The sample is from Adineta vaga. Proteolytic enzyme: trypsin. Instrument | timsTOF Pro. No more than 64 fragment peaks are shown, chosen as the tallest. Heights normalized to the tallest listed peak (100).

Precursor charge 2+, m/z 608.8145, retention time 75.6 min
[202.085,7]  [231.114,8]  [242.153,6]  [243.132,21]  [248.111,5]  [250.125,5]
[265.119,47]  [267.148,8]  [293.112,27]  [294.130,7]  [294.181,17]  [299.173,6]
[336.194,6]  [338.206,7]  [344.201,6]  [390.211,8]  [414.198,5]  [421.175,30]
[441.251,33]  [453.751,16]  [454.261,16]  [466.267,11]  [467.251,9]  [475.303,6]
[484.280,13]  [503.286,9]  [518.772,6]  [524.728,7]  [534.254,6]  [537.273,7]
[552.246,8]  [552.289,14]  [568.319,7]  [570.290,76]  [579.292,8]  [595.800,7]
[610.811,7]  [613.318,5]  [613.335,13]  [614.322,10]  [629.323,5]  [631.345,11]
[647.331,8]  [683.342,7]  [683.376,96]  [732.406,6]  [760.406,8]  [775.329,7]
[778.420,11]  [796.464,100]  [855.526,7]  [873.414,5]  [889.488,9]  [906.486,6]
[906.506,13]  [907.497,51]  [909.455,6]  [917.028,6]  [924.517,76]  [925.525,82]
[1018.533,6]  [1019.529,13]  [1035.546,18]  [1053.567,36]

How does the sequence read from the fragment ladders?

Taking the precursor at m/z 608.8145 with its charge of 2+, we get a neutral mass of 1215.614 Da.

The y series goes from the C-terminus, and its starting value is water plus a proton (19.018):
y2 294.181: +275.163 = maybe F + K; order not shown
y3 441.251: +147.070 = F
y4 570.290: +129.039 = E
y5 683.376: +113.086 = L/I
y6 796.464: +113.088 = L/I
y7 924.517: +128.053 = Q
y8 1053.567: +129.050 = E
How far from the last y ion to MH+? 163.05 = Y

b series read N-terminus first; origin at a proton (1.007):
b2 293.112: +292.105 = maybe E + Y; order not shown
b3 421.175: +128.063 = Q
b4 534.254: +113.079 = L/I
b5 647.331: +113.077 = L/I

Together the steps give YEQLLEF[275.163 Da], with each open stretch written as its mass. Read L as L or I.

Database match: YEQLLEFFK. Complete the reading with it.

275.163: FK, 275.163 by calculation
Peptide mass: 1215.618 Da (calculated).

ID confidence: almost certain, 99%
Peak labels: y6 (796.464); y5 (683.376); y7 isotope (925.525); y7 (924.517); y4 (570.290); y7-NH3 (907.497); a2 (265.119); y8 (1053.567); y3 (441.251); b3 (421.175); b2 (293.112); LE internal (243.132); y8-H2O (1035.546); y2 (294.181); y7-H2O++ (453.751); y4-H2O (552.289); EQLL internal (484.280); y7-H2O (906.506); LLEF internal (503.286); b5 (647.331); LEFF internal (537.273); y8-NH3++ (518.772); b4 (534.254); b5-H2O (629.323)